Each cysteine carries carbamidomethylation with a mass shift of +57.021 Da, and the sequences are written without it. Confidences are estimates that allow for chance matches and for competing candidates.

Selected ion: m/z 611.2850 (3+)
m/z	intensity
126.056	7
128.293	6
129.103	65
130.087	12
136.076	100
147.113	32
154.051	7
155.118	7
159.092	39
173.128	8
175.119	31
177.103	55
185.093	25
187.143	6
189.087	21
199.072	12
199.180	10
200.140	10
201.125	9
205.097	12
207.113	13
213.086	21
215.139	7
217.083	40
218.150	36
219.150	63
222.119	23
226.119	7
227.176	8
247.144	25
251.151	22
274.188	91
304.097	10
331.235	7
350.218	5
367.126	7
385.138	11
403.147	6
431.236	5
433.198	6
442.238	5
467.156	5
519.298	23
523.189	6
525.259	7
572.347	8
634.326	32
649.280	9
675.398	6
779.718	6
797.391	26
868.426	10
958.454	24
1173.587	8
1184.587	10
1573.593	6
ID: FVEGDTVSEAYDGMIAK - 99%
Mods: none | Elemental formula: C80H122N18O29S | Calculated mass: 1830.8346 Da | Error: -0.8 ppm | Share of listed intensity explained: 44% | From protein: Uncharacterized protein (SMACR_01282, A0A8S8ZXI4) | Taxon: Sordaria macrospora | Specificity: one end was not made by the enzyme | Residues the ladder does not order: F1-V2, E3-T6, V7-E9, G13-M14
Peak assignments:
- y1-H2O, 129.103
- y1-NH3, 130.087
- Imm-Y, 136.076
- y1, 147.113
- y2-H2O, 200.140
- y2-NH3, 201.125
- y2, 218.150
- a2, 219.150
- b2, 247.144
- int DGM, 304.097
- y3, 331.235
- int EGDT, 403.147
- y5, 519.298
- y6, 634.326
- b6, 649.280
- y7, 797.391
- y8, 868.426

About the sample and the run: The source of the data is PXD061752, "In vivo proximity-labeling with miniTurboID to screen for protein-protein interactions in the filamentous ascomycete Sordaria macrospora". The sample is from Sordaria macrospora. Digest: trypsin. Analysis was carried out on Q Exactive HF. The software merged each recognised isotope cluster into one peak at charge 1.